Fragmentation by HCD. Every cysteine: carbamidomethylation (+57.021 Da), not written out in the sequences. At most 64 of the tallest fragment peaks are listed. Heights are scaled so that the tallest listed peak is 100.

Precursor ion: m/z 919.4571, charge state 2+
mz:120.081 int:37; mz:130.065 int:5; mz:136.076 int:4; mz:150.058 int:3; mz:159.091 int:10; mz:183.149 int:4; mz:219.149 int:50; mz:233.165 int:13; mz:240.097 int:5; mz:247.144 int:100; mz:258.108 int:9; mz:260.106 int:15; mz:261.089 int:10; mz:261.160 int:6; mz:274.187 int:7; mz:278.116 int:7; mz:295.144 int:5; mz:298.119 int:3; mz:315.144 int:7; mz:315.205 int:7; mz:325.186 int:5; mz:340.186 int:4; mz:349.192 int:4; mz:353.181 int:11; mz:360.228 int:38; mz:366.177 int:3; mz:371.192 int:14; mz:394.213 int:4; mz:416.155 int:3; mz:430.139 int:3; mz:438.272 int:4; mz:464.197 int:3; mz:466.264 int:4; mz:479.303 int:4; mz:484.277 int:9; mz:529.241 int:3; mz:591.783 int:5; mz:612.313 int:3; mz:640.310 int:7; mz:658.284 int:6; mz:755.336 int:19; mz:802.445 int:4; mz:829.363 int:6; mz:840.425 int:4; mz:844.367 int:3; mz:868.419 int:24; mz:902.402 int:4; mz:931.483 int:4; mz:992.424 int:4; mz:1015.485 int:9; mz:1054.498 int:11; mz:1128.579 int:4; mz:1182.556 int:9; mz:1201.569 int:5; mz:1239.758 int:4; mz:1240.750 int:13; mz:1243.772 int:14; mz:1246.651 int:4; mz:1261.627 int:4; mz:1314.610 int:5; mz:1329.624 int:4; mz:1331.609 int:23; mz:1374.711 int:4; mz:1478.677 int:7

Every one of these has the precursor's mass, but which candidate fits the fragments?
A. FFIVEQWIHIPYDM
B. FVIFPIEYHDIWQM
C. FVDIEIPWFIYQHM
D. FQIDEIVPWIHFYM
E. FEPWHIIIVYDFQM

Answer B: FVIFPIEYHDIWQM.

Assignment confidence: 0.99
Peak annotations:
m/z 150.058: y1
m/z 278.116: y2
m/z 464.197: y3
m/z 829.363: y6
m/z 992.424: y7
m/z 1331.609: y10
m/z 1478.677: y11
m/z 247.144: b2
m/z 360.228: b3
m/z 1261.627: b10
m/z 1374.711: b11
m/z 260.106: y2-H2O
m/z 261.089: y2-NH3
m/z 1128.579: b9-H2O
m/z 219.149: a2
m/z 233.165: int(IF-CO)
m/z 261.160: int(IF)
m/z 315.144: int(WQ)
m/z 340.186: int(PIE)
m/z 366.177: int(HDI)
m/z 416.155: int(YHD)
m/z 529.241: int(YHDI)
m/z 640.310: int(PIEYH)
m/z 755.336: int(PIEYHD)
m/z 120.081: immonium F
m/z 136.076: immonium Y
m/z 159.091: immonium W